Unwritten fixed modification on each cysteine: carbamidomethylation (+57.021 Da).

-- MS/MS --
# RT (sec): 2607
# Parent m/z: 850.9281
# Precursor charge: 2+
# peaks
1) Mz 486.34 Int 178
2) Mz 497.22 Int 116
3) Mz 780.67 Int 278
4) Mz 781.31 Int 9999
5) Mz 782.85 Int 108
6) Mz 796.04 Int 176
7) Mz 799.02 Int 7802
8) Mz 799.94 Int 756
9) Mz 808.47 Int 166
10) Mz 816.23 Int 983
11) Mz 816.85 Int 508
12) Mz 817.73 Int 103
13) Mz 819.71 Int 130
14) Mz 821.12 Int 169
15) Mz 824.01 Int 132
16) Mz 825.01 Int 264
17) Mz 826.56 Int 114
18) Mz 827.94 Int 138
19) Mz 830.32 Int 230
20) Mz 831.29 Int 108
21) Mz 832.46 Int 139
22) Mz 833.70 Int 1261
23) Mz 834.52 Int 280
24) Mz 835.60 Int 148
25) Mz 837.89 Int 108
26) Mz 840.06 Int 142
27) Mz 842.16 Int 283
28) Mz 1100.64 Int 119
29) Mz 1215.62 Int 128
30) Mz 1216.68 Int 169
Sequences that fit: no reliable match
Measured neutral mass: 1699.842 Da

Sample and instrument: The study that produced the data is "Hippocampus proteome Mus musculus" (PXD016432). The origin of the sample is Mus musculus. Protease for the digest: trypsin. Fragmentation by CID; spectra measured on Orbitrap Fusion ETD. MS2 resolution: low (0.5 m/z tolerance).